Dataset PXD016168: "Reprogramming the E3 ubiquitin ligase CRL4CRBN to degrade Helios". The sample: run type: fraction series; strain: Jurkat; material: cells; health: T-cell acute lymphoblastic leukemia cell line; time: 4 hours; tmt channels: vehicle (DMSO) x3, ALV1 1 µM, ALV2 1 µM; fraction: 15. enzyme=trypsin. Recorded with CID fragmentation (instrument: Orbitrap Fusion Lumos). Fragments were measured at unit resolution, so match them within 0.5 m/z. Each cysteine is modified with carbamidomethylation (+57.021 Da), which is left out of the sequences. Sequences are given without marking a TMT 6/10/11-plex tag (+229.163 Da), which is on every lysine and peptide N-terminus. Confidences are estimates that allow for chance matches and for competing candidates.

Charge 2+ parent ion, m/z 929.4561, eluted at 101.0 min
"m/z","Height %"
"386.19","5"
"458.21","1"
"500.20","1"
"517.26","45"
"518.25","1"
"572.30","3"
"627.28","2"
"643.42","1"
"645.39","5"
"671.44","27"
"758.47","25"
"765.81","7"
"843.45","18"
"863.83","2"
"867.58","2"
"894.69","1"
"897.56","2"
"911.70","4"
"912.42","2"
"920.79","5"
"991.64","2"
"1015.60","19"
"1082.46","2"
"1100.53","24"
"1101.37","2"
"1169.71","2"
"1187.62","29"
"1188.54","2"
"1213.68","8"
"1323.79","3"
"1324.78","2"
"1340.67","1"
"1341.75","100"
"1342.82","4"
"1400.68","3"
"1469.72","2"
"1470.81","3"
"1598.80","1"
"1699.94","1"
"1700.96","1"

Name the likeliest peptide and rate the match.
{"EVNVSPCPTQPCQL": "near certain"}

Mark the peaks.
517.26 -> y4; 645.39 -> y5; 843.45 -> y7; 1100.53 -> y9; 1187.62 -> y10; 1400.68 -> y12; 572.30 -> b3; 671.44 -> b4; 758.47 -> b5; 1015.60 -> b7; 1213.68 -> b9; 1341.75 -> b10; 1598.80 -> b12; 1323.79 -> b10-H2O; 920.79 -> prec-H2O²⁺; 518.25 -> y4 M+1; 1101.37 -> y9 M+1; 1188.54 -> y10 M+1; 1342.82 -> b10 M+1

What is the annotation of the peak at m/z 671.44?
That peak, m/z 671.44, is b4: the first 4 residues (EVNV), charge 1+.